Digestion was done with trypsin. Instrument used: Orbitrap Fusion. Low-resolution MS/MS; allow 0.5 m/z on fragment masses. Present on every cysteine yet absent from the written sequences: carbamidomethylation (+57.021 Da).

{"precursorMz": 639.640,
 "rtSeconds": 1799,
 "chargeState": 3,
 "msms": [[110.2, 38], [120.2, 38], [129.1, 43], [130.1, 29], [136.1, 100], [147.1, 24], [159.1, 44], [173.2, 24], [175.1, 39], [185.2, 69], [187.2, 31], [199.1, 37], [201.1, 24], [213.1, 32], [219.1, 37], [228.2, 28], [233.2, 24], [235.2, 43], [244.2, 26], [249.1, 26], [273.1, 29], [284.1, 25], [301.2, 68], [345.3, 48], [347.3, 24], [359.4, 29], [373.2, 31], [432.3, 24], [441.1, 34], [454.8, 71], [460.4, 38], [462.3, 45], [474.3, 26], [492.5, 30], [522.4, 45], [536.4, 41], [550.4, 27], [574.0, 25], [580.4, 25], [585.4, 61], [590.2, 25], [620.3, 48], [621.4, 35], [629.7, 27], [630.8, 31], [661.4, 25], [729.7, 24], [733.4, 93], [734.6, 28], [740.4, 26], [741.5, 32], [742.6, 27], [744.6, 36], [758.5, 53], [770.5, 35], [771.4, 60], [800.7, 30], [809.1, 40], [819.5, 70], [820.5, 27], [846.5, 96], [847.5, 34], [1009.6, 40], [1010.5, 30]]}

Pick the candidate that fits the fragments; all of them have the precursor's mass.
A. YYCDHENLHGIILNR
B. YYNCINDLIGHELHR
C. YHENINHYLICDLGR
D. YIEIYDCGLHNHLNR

YHENINHYLICDLGR, listed as C.

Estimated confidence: 0.99
Assigned peaks: y1 175.1, y3 345.3, y3²⁺ 173.2, y4 460.4, y5 620.3, y6 733.4, y7 846.5, y8 1009.6, y9²⁺ 574.0, y10²⁺ 630.8, y12²⁺ 744.6, y13²⁺ 809.1, y14³⁺ 585.4, b2 301.2, b6 771.4, b7²⁺ 454.8, b8²⁺ 536.4, b11²⁺ 729.7, immonium H 110.2, immonium Y 136.1, y6+i 734.6, y7+i 847.5, y8+i 1010.5